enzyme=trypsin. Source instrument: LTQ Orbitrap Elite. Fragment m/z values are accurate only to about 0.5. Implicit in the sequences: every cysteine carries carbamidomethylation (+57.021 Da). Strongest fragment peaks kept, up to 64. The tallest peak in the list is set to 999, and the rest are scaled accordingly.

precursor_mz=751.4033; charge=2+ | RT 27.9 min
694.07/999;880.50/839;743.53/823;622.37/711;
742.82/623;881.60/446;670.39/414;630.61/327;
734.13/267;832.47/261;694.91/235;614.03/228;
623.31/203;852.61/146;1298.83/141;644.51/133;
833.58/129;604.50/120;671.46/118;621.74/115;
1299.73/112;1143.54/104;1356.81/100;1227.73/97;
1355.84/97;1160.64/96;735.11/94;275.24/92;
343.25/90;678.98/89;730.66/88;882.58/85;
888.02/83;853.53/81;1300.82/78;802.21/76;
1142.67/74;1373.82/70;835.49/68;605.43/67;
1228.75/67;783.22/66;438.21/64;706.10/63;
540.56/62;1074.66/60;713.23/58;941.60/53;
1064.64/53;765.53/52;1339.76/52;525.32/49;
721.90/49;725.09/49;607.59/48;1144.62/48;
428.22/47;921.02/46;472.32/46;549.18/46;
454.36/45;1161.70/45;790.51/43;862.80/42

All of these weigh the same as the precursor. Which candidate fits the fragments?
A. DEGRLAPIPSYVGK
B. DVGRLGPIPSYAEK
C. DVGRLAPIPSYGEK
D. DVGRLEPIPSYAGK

D, DVGRLEPIPSYAGK.

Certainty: 99%
Fragment matches:
275.24  y3 +AGK
438.21  y4 +Y
525.32  y5 +S
622.37  y6 +P
832.47  y8 +PI
1074.66  y10 +LE
644.51  y12^2 +GR
694.07  y13^2 +V
428.22  b4
670.39  b6 +LE
880.50  b8 +PI
1064.64  b10 +PS
1227.73  b11 +Y
1298.83  b12 +A
1355.84  b13 +G
472.32  y9-18^2
742.82  prec-18^2
623.31  y6 iso1
671.46  b6 iso1
833.58  y8 iso1
881.60  b8 iso1
1228.75  b11 iso1
1299.73  b12 iso1
1356.81  b13 iso1